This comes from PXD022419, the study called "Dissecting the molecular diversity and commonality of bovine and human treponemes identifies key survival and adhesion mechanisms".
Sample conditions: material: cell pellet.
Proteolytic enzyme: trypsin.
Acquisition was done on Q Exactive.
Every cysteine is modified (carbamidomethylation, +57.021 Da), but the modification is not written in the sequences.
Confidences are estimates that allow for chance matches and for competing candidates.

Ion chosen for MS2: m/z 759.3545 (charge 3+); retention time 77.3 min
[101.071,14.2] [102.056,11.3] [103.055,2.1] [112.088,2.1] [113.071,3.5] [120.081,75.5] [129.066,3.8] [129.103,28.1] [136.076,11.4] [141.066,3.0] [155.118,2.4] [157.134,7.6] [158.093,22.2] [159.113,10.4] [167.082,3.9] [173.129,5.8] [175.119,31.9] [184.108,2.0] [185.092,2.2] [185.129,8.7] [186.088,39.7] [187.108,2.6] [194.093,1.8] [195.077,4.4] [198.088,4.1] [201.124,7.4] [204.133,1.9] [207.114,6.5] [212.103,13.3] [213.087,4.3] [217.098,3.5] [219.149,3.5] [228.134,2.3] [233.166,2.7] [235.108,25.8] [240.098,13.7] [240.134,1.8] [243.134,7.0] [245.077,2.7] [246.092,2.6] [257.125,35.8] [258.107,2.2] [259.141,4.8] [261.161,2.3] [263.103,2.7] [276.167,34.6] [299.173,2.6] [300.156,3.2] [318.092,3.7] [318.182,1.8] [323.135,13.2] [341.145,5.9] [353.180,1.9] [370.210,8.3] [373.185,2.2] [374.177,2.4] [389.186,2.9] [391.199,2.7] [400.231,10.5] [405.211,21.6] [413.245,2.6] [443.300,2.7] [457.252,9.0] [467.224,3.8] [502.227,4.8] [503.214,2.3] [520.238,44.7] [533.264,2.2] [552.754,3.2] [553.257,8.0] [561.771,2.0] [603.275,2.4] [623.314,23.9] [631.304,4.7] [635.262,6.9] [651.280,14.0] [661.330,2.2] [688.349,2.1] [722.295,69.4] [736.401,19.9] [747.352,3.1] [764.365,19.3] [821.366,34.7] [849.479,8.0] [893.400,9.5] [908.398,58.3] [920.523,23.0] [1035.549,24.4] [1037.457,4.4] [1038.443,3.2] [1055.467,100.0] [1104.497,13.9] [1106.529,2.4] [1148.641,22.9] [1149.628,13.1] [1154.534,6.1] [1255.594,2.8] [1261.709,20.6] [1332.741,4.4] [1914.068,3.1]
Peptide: DFKEMIEQTVFSVSDDETR [99%]
PTMs: none | Cleavages seen: 16 of 18 | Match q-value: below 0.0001 | Protein match: Beta sliding clamp (dnaN, A0A0B7GV75) | Protein positions: 134-152 | Precursor neutral mass: 2275.042 Da
Fragment matches:
1055.467  y9+
120.081  F immonium
722.295  y6+
908.398  y8+
520.238  b4+
821.366  y7+
276.167  y2+
175.119  y1+
235.108  a2+
158.093  y1-NH3+
405.211  y3+
764.365  b6+
101.071  Q immonium
651.280  b5+
1104.497  b9-H2O+
102.056  E immonium
159.113  int. SV-CO
893.400  b7+
201.124  int. TV
243.134  int. IE
635.262  y5+
1154.534  y10+
173.129  int. TV-CO
259.141  y2-NH3+
502.227  b4-H2O+
1037.457  y9-H2O+
318.092  int. SDD
552.754  b9-H2O++
1038.443  y9-NH3+
389.186  int. KEM
1255.594  y11+
391.199  b3+
263.103  b2+
245.077  int. DE
187.108  int. SV
374.177  b3-NH3+
503.214  b4-NH3+
373.185  b3-H2O+
112.088  R-NH3 immonium
Apparently also in the isolation window: NAALLDALIGVYER, 2+, precursor 759.42. Ions: b2+ 186.088, b3+ 257.125, b4+ 370.210, y3+ 467.224, y5+ 623.314, y6+ 736.401, y8+ 920.523, y9+ 1035.549, y10+ 1148.641